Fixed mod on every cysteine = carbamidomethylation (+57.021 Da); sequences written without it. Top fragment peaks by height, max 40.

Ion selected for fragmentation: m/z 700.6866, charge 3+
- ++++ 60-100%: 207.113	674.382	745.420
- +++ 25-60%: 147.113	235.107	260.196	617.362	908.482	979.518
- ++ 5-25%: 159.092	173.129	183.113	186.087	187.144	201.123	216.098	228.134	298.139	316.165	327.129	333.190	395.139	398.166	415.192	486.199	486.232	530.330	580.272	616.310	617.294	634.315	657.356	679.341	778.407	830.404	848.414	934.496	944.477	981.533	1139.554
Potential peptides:
  SFANTLVDICAYAGSGNVLK (99%)
Modified residues: only the fixed ones | Molecular formula: C92H146N24O30S | Theoretical neutral mass: 2099.0357 Da | Precursor mass error: +1.1 ppm | Matched intensity: 69% | Backbone bonds with an ion: 12 of 19 | Precursor neutral mass: 2099.038 Da
What each peak is: {"147.113": "y1", "260.196": "y2", "530.330": "y5", "617.362": "y6", "674.382": "y7", "745.420": "y8", "908.482": "y9", "979.518": "y10", "1139.554": "y11", "235.107": "b2", "634.315": "b6", "848.414": "b8", "657.356": "y7-NH3", "616.310": "b6-H2O", "617.294": "b6-NH3", "830.404": "b8-H2O", "944.477": "b9-NH3", "207.113": "a2", "186.087": "internal AN", "216.098": "internal NT", "395.139": "internal CAY"}

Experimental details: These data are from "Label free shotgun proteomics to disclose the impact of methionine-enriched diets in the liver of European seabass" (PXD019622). Material from Dicentrarchus labrax was analysed. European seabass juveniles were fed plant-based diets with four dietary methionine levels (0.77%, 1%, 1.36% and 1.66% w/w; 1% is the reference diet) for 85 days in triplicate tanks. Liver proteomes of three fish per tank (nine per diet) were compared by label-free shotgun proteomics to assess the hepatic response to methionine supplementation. Sample conditions: material: liver; time: 85 days of feeding. Proteins were proteolysed with trypsin. Data were collected on Q Exactive.